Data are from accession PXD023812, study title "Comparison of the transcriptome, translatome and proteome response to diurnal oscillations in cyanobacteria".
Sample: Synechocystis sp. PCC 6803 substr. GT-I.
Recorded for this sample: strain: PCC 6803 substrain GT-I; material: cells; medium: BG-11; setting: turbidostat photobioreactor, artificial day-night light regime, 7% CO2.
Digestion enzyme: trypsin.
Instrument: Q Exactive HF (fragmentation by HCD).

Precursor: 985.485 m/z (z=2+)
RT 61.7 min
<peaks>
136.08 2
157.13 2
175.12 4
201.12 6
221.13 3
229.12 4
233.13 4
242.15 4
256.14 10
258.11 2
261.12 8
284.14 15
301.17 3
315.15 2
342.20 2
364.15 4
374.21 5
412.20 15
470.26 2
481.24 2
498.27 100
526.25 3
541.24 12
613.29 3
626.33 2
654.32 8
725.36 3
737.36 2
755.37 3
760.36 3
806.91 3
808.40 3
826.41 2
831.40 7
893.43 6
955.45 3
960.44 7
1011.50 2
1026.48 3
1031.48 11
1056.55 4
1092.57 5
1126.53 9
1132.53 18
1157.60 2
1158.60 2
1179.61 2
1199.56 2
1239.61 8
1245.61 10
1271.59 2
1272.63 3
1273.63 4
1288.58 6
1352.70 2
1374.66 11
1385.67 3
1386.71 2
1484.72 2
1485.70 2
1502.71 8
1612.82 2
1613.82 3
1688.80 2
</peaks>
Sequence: LAPWQELTAEAFDPPER
ID confidence: 99%
PTMs: none
Elemental formula: C90H132N22O28
Monoisotopic mass: 1968.9581 Da
Bonds covered: 13 of 16
Protein match: Putative OxPP cycle protein OpcA (opcA, P73720)
Location: 294-310
Observed mass: 1968.955 Da
Interpreted peaks: 175.12: y1, 498.27: y4, 613.29: y5, 760.36: y6, 831.40: y7, 960.44: y8, 1031.48: y9, 1132.53: y10, 1245.61: y11, 1374.66: y12, 1502.71: y13, 1688.80: y14, 893.43: y15 2+, 725.36: b6, 481.24: y4-NH3, 1485.70: y13-NH3, 157.13: a2, 256.14: int. PW-CO, 258.11: int. QE, 284.14: int. PW, 315.15: int. WQ, 412.20: int. PWQ, 541.24: int. PWQE, 654.32: int. PWQEL, 755.37: int. PWQELT